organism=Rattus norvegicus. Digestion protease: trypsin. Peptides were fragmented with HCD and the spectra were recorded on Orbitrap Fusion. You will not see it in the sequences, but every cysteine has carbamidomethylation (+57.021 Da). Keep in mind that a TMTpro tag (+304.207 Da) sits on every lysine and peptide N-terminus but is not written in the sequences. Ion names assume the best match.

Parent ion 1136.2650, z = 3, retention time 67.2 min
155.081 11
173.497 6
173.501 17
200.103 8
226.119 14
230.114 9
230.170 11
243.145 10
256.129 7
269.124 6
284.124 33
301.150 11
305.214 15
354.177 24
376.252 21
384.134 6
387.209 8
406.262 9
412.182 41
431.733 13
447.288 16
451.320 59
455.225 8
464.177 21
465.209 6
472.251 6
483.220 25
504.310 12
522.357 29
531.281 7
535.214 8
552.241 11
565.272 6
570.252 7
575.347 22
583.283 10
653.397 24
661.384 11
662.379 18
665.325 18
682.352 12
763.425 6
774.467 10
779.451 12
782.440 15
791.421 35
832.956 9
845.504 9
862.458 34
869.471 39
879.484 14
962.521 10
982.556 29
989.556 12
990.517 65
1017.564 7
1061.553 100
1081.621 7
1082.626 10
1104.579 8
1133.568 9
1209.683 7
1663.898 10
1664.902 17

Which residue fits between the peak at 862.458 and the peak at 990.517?
With a residue mass of 128.059, glutamine (Q) matches the gap of 128.059.

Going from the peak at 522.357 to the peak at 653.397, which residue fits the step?
The peaks are 131.040 apart, matching methionine (M) with residue mass 131.040.

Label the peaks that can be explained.
451.320  y1
522.357  y2
653.397  y3
782.440  y4
869.471  y5
982.556  y6
1081.621  y7
1209.683  y8
1663.898  y13
376.252  b1
447.288  b2
504.310  b3
575.347  b4
662.379  b5
791.421  b6
862.458  b7
990.517  b8
1061.553  b9
763.425  a6
962.521  a8
155.081  internal PG
200.103  internal AQ
226.119  internal APG
230.114  internal QT
284.124  internal PGE
354.177  internal QAPG
412.182  internal PGEQ
455.225  internal PAGQT
483.220  internal PGEQA
570.252  internal PGEQAS
583.283  internal PAGQTQ
305.214  intact tag
1664.902  y13 iso1

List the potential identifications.
AAGASEAQAPGEQASLPAGQTQVLSEMAK, probability 99%

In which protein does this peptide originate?
GOLD domain-containing protein (Tmed8, A0ABK0M1P8), residues 85 to 113.

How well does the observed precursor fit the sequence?
m/z calculated: 1136.2638. Resulting error: +1.1 ppm.